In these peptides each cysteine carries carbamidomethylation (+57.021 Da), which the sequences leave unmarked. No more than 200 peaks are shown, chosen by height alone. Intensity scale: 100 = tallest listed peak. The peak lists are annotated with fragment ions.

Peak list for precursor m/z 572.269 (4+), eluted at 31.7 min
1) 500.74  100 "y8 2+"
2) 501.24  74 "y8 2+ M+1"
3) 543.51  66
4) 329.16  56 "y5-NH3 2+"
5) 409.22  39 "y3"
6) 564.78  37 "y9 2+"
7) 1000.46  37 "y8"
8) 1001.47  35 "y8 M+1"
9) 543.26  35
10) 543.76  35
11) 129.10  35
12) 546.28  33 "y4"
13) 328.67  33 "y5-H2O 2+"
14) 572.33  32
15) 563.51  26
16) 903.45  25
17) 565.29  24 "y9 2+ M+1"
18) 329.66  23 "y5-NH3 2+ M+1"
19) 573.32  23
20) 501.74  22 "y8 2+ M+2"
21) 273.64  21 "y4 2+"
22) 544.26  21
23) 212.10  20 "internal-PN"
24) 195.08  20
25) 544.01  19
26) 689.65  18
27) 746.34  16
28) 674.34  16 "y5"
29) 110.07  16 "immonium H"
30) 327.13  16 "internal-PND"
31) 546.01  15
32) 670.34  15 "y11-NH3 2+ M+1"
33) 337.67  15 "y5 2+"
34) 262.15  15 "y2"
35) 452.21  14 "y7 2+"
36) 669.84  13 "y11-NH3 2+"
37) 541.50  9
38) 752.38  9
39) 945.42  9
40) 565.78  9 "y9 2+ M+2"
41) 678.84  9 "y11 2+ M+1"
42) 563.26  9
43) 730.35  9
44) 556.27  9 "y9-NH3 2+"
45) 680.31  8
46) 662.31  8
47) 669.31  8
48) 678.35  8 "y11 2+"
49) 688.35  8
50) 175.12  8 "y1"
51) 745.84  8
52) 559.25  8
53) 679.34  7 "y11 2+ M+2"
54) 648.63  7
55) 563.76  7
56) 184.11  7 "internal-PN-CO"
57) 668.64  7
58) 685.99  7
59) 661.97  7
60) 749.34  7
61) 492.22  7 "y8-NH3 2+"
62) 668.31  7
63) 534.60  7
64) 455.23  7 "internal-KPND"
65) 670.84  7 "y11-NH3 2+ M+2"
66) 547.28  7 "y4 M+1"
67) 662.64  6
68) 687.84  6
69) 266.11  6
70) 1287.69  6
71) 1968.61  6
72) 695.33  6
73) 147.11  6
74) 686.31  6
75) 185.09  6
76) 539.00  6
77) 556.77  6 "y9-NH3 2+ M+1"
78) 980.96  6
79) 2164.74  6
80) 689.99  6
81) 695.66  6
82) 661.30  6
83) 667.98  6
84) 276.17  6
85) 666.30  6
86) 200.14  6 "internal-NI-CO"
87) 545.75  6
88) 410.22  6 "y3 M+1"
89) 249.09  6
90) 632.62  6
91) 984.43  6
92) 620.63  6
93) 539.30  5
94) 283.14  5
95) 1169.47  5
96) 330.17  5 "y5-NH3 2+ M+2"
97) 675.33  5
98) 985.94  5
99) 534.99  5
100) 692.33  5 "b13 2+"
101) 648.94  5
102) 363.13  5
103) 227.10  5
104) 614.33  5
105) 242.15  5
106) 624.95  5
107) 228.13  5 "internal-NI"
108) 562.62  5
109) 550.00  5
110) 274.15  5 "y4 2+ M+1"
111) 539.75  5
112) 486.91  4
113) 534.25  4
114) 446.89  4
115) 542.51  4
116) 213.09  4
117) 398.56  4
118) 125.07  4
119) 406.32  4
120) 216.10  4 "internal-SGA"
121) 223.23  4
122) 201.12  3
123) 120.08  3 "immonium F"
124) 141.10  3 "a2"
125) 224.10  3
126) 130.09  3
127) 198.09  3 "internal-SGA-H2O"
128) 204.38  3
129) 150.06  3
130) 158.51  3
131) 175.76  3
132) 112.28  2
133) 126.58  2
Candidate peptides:
1. PACSGANICQVKPNDQHFSR, very high
Modified residues: only the fixed ones
Formula: C94H148N32O31S2
Calculated mass: 2285.0430 Da
Matched intensity: 50%
Cleavages seen: 9 of 19
Protein match: Cation-independent mannose-6-phosphate receptor (IGF2R, P11717)
Residues: 2186-2205
Protein's organism: Homo sapiens

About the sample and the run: The sample is from Homo sapiens. Fragmentation mode: HCD.